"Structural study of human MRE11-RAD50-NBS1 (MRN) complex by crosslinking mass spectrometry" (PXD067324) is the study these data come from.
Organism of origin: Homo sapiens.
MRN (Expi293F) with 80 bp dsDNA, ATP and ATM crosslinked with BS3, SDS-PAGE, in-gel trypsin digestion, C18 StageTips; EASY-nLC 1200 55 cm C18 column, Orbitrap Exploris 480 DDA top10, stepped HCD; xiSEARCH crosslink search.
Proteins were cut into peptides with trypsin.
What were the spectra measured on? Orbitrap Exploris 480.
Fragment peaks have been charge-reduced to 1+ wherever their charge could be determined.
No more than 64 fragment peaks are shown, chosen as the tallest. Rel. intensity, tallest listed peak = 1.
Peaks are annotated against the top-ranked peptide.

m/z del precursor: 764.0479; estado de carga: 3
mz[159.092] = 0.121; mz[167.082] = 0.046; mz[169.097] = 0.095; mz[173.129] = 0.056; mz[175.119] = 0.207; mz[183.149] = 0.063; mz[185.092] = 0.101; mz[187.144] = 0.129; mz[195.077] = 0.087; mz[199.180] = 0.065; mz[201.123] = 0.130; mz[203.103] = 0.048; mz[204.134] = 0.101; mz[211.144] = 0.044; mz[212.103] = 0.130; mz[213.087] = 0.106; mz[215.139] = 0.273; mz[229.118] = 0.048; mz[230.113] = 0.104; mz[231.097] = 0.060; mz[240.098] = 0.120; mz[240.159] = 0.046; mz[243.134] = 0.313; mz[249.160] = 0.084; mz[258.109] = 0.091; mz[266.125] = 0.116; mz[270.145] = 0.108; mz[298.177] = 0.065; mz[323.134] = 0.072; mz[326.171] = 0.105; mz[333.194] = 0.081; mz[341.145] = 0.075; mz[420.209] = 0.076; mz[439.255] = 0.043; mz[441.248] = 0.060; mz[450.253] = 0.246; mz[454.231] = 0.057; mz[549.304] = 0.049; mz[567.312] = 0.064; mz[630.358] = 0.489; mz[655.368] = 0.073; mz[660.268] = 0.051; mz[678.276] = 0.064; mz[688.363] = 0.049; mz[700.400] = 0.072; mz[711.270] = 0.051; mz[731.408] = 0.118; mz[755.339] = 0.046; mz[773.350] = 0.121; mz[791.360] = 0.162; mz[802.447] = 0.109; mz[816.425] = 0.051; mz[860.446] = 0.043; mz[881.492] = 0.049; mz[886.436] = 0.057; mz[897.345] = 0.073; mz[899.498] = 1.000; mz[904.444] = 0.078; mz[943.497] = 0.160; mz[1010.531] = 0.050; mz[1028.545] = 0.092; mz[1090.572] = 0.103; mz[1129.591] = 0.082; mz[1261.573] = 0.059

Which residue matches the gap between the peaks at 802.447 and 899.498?
They sit 97.051 apart, and that matches proline (P) (residue mass 97.053).

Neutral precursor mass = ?
2289.122 Da. Working: subtract the proton mass 1.00728 from the m/z, then multiply by 3.

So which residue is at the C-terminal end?
It is lysine (K).

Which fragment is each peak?
ion	m/z
y2 +WK	333.194
y5 +PSL	630.358
y6 +T	731.408
y7 +A	802.447
y8 +P	899.498
y8++	450.253
y9 +Q[Deamidated]	1028.545
y10 +T	1129.591
b2 +IE	243.134
b6	678.276
b7 +L	791.360
b8 +L	904.444
y8-H2O	881.492
y8-H2O++	441.248
y9-H2O	1010.531
b3-H2O	326.171
b6-H2O	660.268
b7-H2O	773.350
b8-H2O	886.436
a2	215.139
int. PS-H2O	167.082
int. PA	169.097
int. SL-CO	173.129
int. PS	185.092
int. SL	201.123
int. ET-CO	203.103
int. QT-H2O	212.103
int. ET-H2O	213.087
int. QT	230.113
int. ET	231.097
int. EQ-H2O	240.098
int. EQ	258.109
int. PAT	270.145
int. PSL	298.177
int. PATPS	454.231
int. PATPSL	567.312
imm W	159.092

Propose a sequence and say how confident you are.
IETSC[Carbamidomethyl]SLLEQTQ[Deamidated]PATPSLWK (98%)

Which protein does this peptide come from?
Nibrin (NBN, O60934), residues 483 to 502.

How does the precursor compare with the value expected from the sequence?
The theoretical value, m/z 764.0472, yields a relative error of +0.9 ppm.

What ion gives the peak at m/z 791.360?
m/z 791.360 is identified as b7, representing the first 7 residues (IETSCSL), charge 1+.

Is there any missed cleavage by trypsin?
It has none.